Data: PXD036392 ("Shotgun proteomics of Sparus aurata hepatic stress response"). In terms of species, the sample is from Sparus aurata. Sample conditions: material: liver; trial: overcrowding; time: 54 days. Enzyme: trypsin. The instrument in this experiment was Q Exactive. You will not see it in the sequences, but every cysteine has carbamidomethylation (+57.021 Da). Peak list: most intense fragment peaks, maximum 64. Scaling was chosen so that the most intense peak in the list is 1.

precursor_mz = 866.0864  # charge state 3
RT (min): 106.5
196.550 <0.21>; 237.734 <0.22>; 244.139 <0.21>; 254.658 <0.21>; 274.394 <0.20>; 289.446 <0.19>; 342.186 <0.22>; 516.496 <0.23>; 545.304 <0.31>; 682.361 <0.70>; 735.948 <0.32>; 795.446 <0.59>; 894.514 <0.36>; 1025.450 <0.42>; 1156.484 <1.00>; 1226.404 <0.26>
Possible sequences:
1) [-17.0265]-QPSITDREDMPYTNAVIHEIQR	90%
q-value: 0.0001
Protein: Uncharacterized protein (A0A671VYZ7)
Position in protein: 7-28
Ion assignments: 545.304 is y4; 682.361 is y5; 795.446 is y6; 894.514 is y7; 1025.450 is b9; 1156.484 is b10